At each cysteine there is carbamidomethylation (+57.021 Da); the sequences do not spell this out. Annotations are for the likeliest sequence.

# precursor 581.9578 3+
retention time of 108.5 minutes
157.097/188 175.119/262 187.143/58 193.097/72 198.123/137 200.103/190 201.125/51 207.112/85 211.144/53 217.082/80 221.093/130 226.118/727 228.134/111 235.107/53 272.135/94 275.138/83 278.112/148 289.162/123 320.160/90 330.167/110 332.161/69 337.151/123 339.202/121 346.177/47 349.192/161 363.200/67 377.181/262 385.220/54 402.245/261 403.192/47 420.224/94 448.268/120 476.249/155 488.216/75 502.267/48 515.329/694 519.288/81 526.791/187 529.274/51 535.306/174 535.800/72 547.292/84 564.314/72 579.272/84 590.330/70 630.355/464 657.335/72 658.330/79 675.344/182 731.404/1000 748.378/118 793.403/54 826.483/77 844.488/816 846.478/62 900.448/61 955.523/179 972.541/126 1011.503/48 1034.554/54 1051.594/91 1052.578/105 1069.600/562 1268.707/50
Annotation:
mz,ion
175.119,y1
363.200,y3
579.272,y5
793.403,y7
1011.503,y9
235.107,b2
377.181,b4
207.112,a2
Putative IDs:
1) AYAADQLFATLDTTSR (confidence 90%)
Calculated mass: 1742.8475 Da | Residues whose order the peaks leave open: A1-Y2, D5-L7, F8-A9, T10-L11, D12-T13, T14-S15
Probable second peptide in the scan: VGYGVAQPQLTDLLNR [z=3] - b2 157.097, y2 289.162, b3 320.160, y3 402.245, b5 476.249, y4 515.329, y5 630.355, b7 675.344, y6 731.404, y7 844.488, y8 972.541, y9 1069.600

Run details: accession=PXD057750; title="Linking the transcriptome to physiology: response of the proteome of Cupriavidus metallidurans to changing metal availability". Sample: Cupriavidus metallidurans CH34. Sample conditions: medium: Tris-buffered mineral salt medium with sodium gluconate. Protein cleavage by trypsin. Mass spectrometer Orbitrap Exploris 480, fragmentation HCD.